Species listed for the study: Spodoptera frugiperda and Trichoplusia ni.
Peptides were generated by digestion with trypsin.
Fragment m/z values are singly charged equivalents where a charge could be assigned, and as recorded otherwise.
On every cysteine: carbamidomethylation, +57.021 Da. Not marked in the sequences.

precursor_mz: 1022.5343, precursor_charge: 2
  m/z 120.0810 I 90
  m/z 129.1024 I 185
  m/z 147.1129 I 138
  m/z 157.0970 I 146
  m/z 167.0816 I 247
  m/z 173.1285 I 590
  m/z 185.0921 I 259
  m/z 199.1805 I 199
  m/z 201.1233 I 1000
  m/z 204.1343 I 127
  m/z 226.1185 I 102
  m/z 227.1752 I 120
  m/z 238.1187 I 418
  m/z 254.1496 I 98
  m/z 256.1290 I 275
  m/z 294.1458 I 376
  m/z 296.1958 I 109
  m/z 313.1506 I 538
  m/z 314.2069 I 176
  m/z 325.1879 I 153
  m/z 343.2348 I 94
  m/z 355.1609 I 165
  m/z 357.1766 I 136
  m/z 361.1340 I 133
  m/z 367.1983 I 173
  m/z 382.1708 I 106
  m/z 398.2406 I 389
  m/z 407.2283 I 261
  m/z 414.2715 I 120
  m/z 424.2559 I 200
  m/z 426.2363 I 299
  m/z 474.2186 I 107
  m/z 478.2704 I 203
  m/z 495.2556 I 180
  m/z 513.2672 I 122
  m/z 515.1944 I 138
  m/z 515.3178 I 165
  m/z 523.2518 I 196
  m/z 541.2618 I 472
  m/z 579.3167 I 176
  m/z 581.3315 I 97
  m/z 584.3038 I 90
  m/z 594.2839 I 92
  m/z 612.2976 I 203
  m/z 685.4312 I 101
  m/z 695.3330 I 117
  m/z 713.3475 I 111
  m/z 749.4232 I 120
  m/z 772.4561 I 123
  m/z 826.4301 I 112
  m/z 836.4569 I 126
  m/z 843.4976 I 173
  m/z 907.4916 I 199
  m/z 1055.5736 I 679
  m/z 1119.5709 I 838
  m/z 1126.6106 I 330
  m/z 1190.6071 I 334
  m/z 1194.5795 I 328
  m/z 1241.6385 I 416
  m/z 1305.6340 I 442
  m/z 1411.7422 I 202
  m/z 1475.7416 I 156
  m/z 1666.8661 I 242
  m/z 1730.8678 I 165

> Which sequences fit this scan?
SLLPSAGIDAPDASGLTALM[+15.9949]K 99%

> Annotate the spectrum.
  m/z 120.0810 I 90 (?)
  m/z 129.1024 I 185 (y1-H2O)
  m/z 147.1129 I 138 (y1)
  m/z 157.0970 I 146 (?)
  m/z 167.0816 I 247 (?)
  m/z 173.1285 I 590 (a2)
  m/z 185.0921 I 259 (?)
  m/z 199.1805 I 199 (?)
  m/z 201.1233 I 1000 (b2)
  m/z 204.1343 I 127 (?)
  m/z 226.1185 I 102 (?)
  m/z 227.1752 I 120 (?)
  m/z 238.1187 I 418 (int. PSA-H2O)
  m/z 254.1496 I 98 (?)
  m/z 256.1290 I 275 (int. PSA)
  m/z 294.1458 I 376 (y2)
  m/z 296.1958 I 109 (b3-H2O)
  m/z 313.1506 I 538 (int. PSAG)
  m/z 314.2069 I 176 (b3)
  m/z 325.1879 I 153 (?)
  m/z 343.2348 I 94 (y3-CH4SO)
  m/z 355.1609 I 165 (int. APDA)
  m/z 357.1766 I 136 (int. AGID)
  m/z 361.1340 I 133 (?)
  m/z 367.1983 I 173 (?)
  m/z 382.1708 I 106 (?)
  m/z 398.2406 I 389 (?)
  m/z 407.2283 I 261 (y3)
  m/z 414.2715 I 120 (y4-CH4SO)
  m/z 424.2559 I 200 (?)
  m/z 426.2363 I 299 (int. PSAGI)
  m/z 474.2186 I 107 (?)
  m/z 478.2704 I 203 (y4)
  m/z 495.2556 I 180 (?)
  m/z 513.2672 I 122 (?)
  m/z 515.1944 I 138 (?)
  m/z 515.3178 I 165 (y5-CH4SO)
  m/z 523.2518 I 196 (?)
  m/z 541.2618 I 472 (int. PSAGID)
  m/z 579.3167 I 176 (y5)
  m/z 581.3315 I 97 (?)
  m/z 584.3038 I 90 (?)
  m/z 594.2839 I 92 (?)
  m/z 612.2976 I 203 (?)
  m/z 685.4312 I 101 (?)
  m/z 695.3330 I 117 (?)
  m/z 713.3475 I 111 (?)
  m/z 749.4232 I 120 (y7)
  m/z 772.4561 I 123 (y8-CH4SO)
  m/z 826.4301 I 112 (?)
  m/z 836.4569 I 126 (y8)
  m/z 843.4976 I 173 (y9-CH4SO)
  m/z 907.4916 I 199 (y9)
  m/z 1055.5736 I 679 (y11-CH4SO)
  m/z 1119.5709 I 838 (y11)
  m/z 1126.6106 I 330 (y12-CH4SO)
  m/z 1190.6071 I 334 (y12)
  m/z 1194.5795 I 328 (?)
  m/z 1241.6385 I 416 (y13-CH4SO)
  m/z 1305.6340 I 442 (y13)
  m/z 1411.7422 I 202 (y15-CH4SO)
  m/z 1475.7416 I 156 (y15)
  m/z 1666.8661 I 242 (y18-CH4SO)
  m/z 1730.8678 I 165 (y18)

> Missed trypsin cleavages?
Zero missed sites.

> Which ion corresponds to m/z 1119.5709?
Ion y11 is the peak at m/z 1119.5709: the last 11 residues (PDASGLTALMK), charge 1+.

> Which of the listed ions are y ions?
y1, y2, y3, y4, y5, y7, y8, y9, y11, y12, y13, y15 and y18.

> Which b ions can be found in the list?
b2 and b3.